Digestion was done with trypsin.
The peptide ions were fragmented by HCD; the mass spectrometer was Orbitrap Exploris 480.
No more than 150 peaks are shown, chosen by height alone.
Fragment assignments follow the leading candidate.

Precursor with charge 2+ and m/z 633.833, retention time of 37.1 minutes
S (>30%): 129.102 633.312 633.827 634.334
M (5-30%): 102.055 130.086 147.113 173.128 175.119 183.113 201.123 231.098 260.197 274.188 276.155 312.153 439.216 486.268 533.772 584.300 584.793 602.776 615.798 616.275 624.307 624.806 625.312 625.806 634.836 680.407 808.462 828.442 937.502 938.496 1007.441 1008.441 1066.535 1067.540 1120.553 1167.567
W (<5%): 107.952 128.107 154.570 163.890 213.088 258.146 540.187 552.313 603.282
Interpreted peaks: 129.102 [y1-H2O] | 147.113 [y1] | 584.300 [y9++] | 1066.535 [y8] | 173.128 [a2] | 201.123 [b2] | 937.502 [y7] | 130.086 [y1-NH3] | 1067.540 [y8 isotope] | 439.216 [y3] | 231.098 [int TE] | 276.155 [y2] | 828.442 [b7] | 808.462 [y6] | 183.113 [b2-H2O] | 312.153 [b3-H2O] | 680.407 [y5] | 1120.553 [b9] | 102.055 [imm E] | 1167.567 [y9] | 533.772 [y8++] | 258.146 [y2-H2O] | 213.088 [int TE-H2O] | 552.313 [y4]
Proposed sequence: VTEEQKIYEK
Reliability: 0.99
Modified residues: none
Chemical formula: C56H91N13O20
Calculated mass: 1265.6503 Da
Measured neutral mass: 1265.651 Da
Order not shown by the fragments: none